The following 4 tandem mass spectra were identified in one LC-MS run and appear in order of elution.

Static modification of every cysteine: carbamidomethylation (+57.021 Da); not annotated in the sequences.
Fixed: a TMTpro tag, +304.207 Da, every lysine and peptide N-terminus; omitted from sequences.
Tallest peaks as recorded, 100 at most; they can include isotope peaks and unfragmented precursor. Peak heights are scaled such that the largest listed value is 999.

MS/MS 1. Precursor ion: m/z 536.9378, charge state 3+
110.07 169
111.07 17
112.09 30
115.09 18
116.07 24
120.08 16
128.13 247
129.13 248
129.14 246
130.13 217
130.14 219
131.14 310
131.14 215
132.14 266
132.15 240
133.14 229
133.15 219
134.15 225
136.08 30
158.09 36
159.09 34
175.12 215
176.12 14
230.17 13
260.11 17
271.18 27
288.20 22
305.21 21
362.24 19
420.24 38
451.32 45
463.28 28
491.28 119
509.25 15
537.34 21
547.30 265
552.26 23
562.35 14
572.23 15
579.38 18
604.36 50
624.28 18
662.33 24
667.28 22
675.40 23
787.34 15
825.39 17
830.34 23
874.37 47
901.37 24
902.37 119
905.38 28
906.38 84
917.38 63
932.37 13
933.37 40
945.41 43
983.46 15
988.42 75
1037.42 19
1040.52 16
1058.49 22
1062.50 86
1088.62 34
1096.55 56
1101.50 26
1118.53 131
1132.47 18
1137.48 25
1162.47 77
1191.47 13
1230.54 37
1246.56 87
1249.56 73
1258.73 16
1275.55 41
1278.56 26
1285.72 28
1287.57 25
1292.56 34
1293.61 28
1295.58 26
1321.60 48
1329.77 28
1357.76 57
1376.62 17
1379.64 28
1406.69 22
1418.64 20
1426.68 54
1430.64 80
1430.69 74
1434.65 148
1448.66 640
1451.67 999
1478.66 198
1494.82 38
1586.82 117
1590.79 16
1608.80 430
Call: GELASYDMQLR plus a sodium ion in place of a proton (+21.982 Da), site not determined, probability 90%
Organism: Rattus norvegicus | Precursor neutral mass: 1607.792 Da
Explained peaks: immonium R-17 = 112.09 | reporter ion = 128.13 | reporter ion = 129.13 | reporter ion = 129.14 | reporter ion = 130.13 | reporter ion = 130.14 | reporter ion = 131.14 | reporter ion = 131.14 | reporter ion = 132.14 | reporter ion = 132.15 | reporter ion = 133.14 | reporter ion = 133.15 | reporter ion = 134.15 | immonium Y = 136.08 | y1-17 = 158.09 | y1 = 175.12 | y1 iso1 = 176.12 | y2-17 = 271.18 | y2 = 288.20 | whole tag = 305.21 | b1 = 362.24 | y4 = 547.30 | y5 = 662.33 | y6 = 825.39 | y8 = 983.46 | b7 = 1062.50 | y9 = 1096.55 | y10-17 = 1230.54 | a9 = 1293.61 | b9 = 1321.60 | p = 1608.80

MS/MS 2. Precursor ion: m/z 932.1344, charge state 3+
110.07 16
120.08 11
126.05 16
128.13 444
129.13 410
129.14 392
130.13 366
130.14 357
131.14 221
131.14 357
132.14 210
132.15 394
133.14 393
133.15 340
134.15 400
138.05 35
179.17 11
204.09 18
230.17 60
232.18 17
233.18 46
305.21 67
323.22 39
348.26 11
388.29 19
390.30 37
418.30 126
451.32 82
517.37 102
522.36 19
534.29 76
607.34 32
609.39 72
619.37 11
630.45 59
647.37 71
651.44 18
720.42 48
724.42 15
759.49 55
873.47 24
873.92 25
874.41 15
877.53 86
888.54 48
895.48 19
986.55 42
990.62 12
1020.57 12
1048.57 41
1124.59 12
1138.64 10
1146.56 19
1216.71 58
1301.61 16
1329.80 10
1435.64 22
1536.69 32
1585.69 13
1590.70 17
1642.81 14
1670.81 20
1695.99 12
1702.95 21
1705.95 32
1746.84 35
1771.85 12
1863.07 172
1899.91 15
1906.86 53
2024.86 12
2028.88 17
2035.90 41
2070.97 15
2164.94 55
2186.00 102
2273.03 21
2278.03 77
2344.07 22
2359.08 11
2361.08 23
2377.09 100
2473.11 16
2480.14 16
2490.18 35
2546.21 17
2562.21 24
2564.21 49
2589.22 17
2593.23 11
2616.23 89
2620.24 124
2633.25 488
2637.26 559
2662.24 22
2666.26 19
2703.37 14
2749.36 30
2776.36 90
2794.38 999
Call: LVIEECPLTCETQGNDSAK and a sodium ion in place of a proton (+21.982 Da), position not fixed by the fragments, probability 90%
Precursor neutral mass: 2793.381 Da
Explained peaks: reporter ion = 128.13 | reporter ion = 129.13 | reporter ion = 129.14 | reporter ion = 130.13 | reporter ion = 130.14 | reporter ion = 131.14 | reporter ion = 131.14 | reporter ion = 132.14 | reporter ion = 132.15 | reporter ion = 133.14 | reporter ion = 133.15 | reporter ion = 134.15 | whole tag = 305.21 | a1 = 390.30 | b1 = 418.30 | y1 = 451.32 | b2 = 517.37 | y2 = 522.36 | y3 = 609.39 | b3 = 630.45 | y4 = 724.42 | b4 = 759.49 | y13^2 = 873.92 | b5 = 888.54 | y6 = 895.48 | a6 = 1020.57 | b6 = 1048.57 | y8 = 1124.59 | y10 = 1435.64 | y11 = 1536.69 | a11 = 1642.81 | b11 = 1670.81 | y13 = 1746.84 | b12 = 1771.85 | b13 = 1899.91 | y14 = 1906.86 | y15 = 2035.90 | b15 = 2070.97 | y16 = 2164.94 | b16 = 2186.00 | b17 = 2273.03 | y17 = 2278.03 | b18 = 2344.07 | y18-18 = 2359.08 | y18 = 2377.09 | p = 2794.38

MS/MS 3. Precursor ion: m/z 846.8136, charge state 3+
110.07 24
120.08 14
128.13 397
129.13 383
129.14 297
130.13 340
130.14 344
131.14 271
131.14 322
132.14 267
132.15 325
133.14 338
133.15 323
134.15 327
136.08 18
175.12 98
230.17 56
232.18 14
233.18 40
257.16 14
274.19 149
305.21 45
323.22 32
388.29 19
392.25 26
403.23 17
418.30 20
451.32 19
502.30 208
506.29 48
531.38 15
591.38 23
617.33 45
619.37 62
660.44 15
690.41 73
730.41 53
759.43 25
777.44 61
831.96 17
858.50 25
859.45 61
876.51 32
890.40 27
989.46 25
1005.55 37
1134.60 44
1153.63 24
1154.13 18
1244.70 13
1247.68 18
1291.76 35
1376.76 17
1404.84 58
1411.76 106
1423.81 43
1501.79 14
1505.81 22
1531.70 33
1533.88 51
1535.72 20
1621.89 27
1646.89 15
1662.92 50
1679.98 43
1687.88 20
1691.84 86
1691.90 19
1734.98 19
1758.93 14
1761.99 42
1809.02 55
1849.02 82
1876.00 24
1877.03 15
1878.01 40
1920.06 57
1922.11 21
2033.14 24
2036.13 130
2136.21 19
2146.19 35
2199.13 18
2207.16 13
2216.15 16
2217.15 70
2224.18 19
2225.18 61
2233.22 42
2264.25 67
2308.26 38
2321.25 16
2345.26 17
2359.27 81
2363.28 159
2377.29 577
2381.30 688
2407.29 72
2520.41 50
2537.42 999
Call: SNLASVEELKEIDVEVR, probability 99%
Monoisotopic mass: 2537.4198 Da | Share of listed intensity explained: 58% | Cleavages seen: 16 of 16 | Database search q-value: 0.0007 | Precursor neutral mass: 2537.419 Da | Termini: one end was not made by the enzyme
Explained peaks: reporter ion = 128.13 | reporter ion = 129.13 | reporter ion = 129.14 | reporter ion = 130.13 | reporter ion = 130.14 | reporter ion = 131.14 | reporter ion = 131.14 | reporter ion = 132.14 | reporter ion = 132.15 | reporter ion = 133.14 | reporter ion = 133.15 | reporter ion = 134.15 | y1 = 175.12 | y2-17 = 257.16 | y2 = 274.19 | whole tag = 305.21 | b1 = 392.25 | y3 = 403.23 | y4 = 502.30 | b2 = 506.29 | a3 = 591.38 | y5 = 617.33 | b3 = 619.37 | b4 = 690.41 | y6 = 730.41 | b5-18 = 759.43 | b5 = 777.44 | y11^2 = 831.96 | b6-18 = 858.50 | y7 = 859.45 | b6 = 876.51 | b7 = 1005.55 | b8 = 1134.60 | b9 = 1247.68 | y8 = 1291.76 | y9 = 1404.84 | y10 = 1533.88 | y11 = 1662.92 | b10 = 1679.98 | y12 = 1761.99 | b11 = 1809.02 | y13 = 1849.02 | y14 = 1920.06 | b12 = 1922.11 | y15 = 2033.14 | b14 = 2136.21

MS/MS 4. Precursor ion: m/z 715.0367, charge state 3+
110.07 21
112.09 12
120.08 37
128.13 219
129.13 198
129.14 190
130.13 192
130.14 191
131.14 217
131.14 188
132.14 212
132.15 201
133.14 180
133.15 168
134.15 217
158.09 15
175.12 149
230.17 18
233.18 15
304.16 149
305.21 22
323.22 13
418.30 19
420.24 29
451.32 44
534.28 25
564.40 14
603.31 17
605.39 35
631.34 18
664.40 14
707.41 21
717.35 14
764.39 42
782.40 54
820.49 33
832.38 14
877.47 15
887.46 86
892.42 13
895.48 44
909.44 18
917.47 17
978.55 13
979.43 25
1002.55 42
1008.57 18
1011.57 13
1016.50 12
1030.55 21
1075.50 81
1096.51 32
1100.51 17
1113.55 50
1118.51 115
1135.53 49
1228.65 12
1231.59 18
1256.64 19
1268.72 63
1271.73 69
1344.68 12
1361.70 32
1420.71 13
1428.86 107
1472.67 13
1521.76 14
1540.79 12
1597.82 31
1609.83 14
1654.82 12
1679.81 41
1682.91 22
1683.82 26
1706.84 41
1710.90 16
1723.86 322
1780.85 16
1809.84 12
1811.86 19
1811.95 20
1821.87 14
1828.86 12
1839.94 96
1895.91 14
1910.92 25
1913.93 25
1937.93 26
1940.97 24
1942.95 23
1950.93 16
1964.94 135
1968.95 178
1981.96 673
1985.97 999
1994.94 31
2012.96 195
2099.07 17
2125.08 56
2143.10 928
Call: DNFTLIPEGINGIEER with a sodium ion in place of a proton (+21.982 Da) (unlocalised), probability 90%
Organism: Rattus norvegicus | Precursor neutral mass: 2142.088 Da
Explained peaks: immonium R-17 = 112.09 | immonium F = 120.08 | reporter ion = 128.13 | reporter ion = 129.13 | reporter ion = 129.14 | reporter ion = 130.13 | reporter ion = 130.14 | reporter ion = 131.14 | reporter ion = 131.14 | reporter ion = 132.14 | reporter ion = 132.15 | reporter ion = 133.14 | reporter ion = 133.15 | reporter ion = 134.15 | y1-17 = 158.09 | y1 = 175.12 | y2 = 304.16 | whole tag = 305.21 | b1 = 420.24 | b2 = 534.28 | y5 = 603.31 | y6 = 717.35 | b4-18 = 764.39 | b4 = 782.40 | b5-18 = 877.47 | y8 = 887.46 | b5 = 895.48 | b6 = 1008.57 | y10-17 = 1118.51 | y10 = 1135.53 | a8 = 1228.65 | y11-17 = 1231.59 | b8 = 1256.64 | y12-17 = 1344.68 | y12 = 1361.70 | b11 = 1540.79 | b12 = 1597.82 | y14 = 1609.83 | a13 = 1682.91 | y15-17 = 1706.84 | b13 = 1710.90 | y15 = 1723.86 | a14 = 1811.95 | b14 = 1839.94 | p = 2143.10

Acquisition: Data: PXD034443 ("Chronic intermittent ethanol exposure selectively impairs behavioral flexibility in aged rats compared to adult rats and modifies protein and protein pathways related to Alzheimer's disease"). Organism of origin: Rattus norvegicus. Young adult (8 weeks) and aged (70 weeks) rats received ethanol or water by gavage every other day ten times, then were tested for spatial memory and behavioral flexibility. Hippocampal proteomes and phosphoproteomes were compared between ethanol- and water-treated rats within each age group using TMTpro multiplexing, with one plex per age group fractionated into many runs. Experimental condition: material: hippocampus; time: aged (70 weeks old at start); tmt mix: ethanol gavage and water gavage rats; fraction: 20. Peptides were generated by digestion with trypsin. Spectrometer: Q Exactive HF.